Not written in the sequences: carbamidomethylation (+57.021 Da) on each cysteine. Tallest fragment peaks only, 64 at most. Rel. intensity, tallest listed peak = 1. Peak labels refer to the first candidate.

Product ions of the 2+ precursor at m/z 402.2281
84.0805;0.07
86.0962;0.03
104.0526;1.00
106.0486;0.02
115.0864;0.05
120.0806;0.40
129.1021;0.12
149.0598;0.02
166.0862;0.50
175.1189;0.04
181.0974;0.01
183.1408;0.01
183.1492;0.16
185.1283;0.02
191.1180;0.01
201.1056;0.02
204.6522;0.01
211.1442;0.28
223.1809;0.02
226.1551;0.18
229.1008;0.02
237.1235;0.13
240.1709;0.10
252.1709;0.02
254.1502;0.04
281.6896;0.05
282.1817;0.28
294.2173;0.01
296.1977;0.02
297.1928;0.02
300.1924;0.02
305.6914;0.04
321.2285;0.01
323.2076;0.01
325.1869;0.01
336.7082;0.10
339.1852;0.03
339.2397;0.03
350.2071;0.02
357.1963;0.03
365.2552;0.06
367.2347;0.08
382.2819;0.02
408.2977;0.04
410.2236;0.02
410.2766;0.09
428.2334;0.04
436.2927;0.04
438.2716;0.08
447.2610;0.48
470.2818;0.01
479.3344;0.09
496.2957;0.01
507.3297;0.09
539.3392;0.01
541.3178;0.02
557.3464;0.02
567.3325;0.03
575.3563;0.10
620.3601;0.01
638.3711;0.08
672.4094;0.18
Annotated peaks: 166.09 [y1], 237.12 [y2], 350.21 [y3], 447.26 [y4], 575.36 [y5], 672.41 [y6], 336.71 [y6++], 229.10 [b2], 357.20 [b3], 567.33 [b5], 638.37 [b6], 339.19 [b3-H2O], 620.36 [b6-H2O], 201.11 [a2], 539.34 [a5], 183.15 [int(PL-CO)], 185.13 [int(LA)], 211.14 [int(PL)], 226.16 [int(PK)], 282.18 [int(PLA)], 323.21 [int(PKP)], 339.24 [int(KPL)], 410.28 [int(KPLA)], 436.29 [int(PKPL)], 507.33 [int(PKPLA)], 84.08 [imm(K-NH3)], 86.10 [imm(L/I)], 104.05 [imm(M)], 120.08 [imm(F)]
Best match: MPKPLAF 99%
Modifications: none; Formula: C39H62N8O8S; Matched intensity: 79%; Measured neutral mass: 802.442 Da; Stretches of unproven order: none

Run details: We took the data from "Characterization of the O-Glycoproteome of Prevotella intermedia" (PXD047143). The sample was sourced from Prevotella intermedia ATCC 25611 = DSM 20706. The sample: strain: ATCC 25611. Proteins were digested with trypsin. The spectra were recorded on Orbitrap Fusion Lumos.